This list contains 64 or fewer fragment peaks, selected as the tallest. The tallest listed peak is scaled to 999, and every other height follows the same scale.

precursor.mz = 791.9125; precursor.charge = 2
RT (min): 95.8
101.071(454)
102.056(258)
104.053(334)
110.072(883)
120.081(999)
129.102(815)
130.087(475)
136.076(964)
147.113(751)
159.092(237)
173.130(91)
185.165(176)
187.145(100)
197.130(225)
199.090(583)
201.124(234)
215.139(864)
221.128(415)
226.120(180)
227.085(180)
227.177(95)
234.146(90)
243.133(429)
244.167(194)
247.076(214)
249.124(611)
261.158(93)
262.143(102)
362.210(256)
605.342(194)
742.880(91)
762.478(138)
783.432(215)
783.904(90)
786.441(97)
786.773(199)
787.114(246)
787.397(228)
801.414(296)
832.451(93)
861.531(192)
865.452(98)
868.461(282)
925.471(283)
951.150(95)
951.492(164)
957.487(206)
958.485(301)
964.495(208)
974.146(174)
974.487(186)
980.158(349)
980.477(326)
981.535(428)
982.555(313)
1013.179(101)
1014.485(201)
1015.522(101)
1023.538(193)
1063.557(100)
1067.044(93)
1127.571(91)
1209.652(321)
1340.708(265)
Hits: {"EIMDILNEHLLDK": "98%"}
Mods: none
Theoretical neutral mass: 1581.8072 Da
Precursor mass error: +2.0 ppm
Intensity explained: 35%
Order not shown by the fragments: E1-I2, D4-I5, N7-L11
Assignments:
102.056: a1
104.053: immonium M
110.072: immonium H
129.102: y1-H2O
130.087: y1-NH3
147.113: y1
215.139: a2
243.133: b2
262.143: y2
868.461: y7
964.495: y8-NH3
981.535: y8
1209.652: y10
1340.708: y11

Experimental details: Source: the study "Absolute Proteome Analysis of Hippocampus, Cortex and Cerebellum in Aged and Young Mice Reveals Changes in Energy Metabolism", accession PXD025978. Sample: Mus musculus. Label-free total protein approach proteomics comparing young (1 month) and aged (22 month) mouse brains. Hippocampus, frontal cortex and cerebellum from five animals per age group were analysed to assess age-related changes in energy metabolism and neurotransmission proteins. Sample conditions: strain: C57BL/10J; extract: SDS lysate, MED FASP LysC and trypsin digest. The protein sample was treated with trypsin for digestion. Note that the data were acquired on Q Exactive HF with HCD fragmentation.